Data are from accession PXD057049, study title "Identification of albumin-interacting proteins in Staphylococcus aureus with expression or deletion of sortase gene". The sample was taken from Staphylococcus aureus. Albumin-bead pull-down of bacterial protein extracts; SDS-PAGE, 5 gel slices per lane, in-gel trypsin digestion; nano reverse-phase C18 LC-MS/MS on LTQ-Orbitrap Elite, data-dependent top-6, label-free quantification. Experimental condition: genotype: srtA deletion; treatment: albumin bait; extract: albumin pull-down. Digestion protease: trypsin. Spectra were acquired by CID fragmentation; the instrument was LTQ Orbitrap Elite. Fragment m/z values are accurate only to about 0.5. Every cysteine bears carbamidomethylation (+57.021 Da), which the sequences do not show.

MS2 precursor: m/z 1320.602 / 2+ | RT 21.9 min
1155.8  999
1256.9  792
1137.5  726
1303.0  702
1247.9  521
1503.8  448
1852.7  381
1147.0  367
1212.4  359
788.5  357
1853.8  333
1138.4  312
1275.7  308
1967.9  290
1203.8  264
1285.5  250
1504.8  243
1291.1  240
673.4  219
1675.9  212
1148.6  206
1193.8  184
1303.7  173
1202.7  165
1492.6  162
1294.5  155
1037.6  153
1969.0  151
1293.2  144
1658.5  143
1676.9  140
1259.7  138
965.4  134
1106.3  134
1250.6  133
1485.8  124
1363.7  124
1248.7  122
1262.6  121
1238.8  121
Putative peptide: none found
Measured neutral mass: 2639.189 Da